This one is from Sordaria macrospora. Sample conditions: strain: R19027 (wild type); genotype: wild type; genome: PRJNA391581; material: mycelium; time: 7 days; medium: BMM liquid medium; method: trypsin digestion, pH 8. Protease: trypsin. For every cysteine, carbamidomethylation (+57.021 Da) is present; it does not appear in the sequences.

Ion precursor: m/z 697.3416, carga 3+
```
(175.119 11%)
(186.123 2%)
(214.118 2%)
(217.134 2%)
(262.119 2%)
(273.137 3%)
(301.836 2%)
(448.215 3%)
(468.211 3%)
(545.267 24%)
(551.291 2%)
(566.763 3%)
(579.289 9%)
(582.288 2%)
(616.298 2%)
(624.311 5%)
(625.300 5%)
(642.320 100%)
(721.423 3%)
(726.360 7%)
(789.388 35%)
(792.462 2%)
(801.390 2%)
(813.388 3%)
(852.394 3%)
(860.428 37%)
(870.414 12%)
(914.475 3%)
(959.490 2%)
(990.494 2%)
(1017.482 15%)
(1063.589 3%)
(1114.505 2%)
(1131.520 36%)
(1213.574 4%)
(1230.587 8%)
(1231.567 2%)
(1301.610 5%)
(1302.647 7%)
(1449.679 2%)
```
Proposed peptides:
  GLDHGVFSGFNVAFPPGTDR (prob. 99%)
Elemental formula: C95H136N26O28
Theoretical neutral mass: 2089.0017 Da
Precursor mass error: +0.6 ppm
Backbone bonds with an ion: 12 of 19
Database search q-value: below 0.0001
From protein: Extradiol ring-cleavage dioxygenase class III enzyme subunit B domain-containing protein (SMACR_05472, A0A8S8ZG31)
Residues: 237-256
Annotated peaks: y1 at 175.119 | internal NV-CO at 186.123 | internal NV at 214.118 | internal FN at 262.119 | y5++ at 273.137 | y4 at 448.215 | internal PPGTD at 468.211 | y5 at 545.267 | a6 at 551.291 | b6 at 579.289 | y6-H2O at 624.311 | y6-NH3 at 625.300 | y6 at 642.320 | b7 at 726.360 | y7 at 789.388 | b8 at 813.388 | b9-H2O at 852.394 | y8 at 860.428 | b9 at 870.414 | y9 at 959.490 | b10 at 1017.482 | b11-NH3 at 1114.505 | b11 at 1131.520 | b12-NH3 at 1213.574 | b12 at 1230.587